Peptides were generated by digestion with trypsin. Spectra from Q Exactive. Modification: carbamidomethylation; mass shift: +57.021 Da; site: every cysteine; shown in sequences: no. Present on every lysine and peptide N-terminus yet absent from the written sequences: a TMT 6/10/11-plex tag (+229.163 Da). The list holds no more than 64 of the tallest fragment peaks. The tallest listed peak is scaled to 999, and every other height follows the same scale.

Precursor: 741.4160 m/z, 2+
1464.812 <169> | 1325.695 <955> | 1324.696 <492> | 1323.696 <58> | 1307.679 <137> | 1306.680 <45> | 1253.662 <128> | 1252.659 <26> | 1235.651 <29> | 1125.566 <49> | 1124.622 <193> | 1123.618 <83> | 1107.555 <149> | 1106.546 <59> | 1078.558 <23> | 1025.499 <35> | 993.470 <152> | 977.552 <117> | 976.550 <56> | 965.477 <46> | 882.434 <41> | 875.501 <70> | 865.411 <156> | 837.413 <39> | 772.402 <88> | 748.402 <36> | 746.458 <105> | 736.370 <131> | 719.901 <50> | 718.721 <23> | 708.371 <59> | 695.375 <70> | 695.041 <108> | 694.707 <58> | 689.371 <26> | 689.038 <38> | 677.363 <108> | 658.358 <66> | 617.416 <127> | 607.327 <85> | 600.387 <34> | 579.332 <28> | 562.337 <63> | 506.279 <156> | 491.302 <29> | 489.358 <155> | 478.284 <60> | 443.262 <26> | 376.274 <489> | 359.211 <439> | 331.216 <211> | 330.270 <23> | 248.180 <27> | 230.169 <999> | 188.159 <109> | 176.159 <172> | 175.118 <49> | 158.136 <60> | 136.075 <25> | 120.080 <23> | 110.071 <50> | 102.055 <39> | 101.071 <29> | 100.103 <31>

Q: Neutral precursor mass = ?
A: 1480.817 Da. Working: subtract the proton mass 1.00728 from the m/z, then multiply by 2.

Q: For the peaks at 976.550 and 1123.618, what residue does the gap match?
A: With a residue mass of 147.068, phenylalanine (F) matches the gap of 147.068.

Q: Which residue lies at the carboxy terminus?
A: That is lysine (K).

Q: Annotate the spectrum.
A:
| m/z | ion |
|---|---|
| 376.27 | y1+ +K |
| 489.36 | y2+ +L |
| 617.42 | y3+ +Q |
| 746.46 | y4+ +E |
| 875.50 | y5+ +E |
| 976.55 | y6+ +T |
| 1123.62 | y7+ +F |
| 359.21 | b1+ +E |
| 506.28 | b2+ +F |
| 607.33 | b3+ +T |
| 736.37 | b4+ +E |
| 865.41 | b5+ +E |
| 993.47 | b6+ +Q |
| 1106.55 | b7+ +L |
| 600.39 | y3-NH3+ |
| 331.22 | a1+ |
| 478.28 | a2+ |
| 579.33 | a3+ |
| 708.37 | a4+ |
| 837.41 | a5+ |
| 965.48 | a6+ |
| 1078.56 | a7+ |
| 101.07 | Q immonium |
| 102.06 | E immonium |
| 120.08 | F immonium |
| 230.17 | whole tag |

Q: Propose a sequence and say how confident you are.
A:
  EFTEEQLK (99%)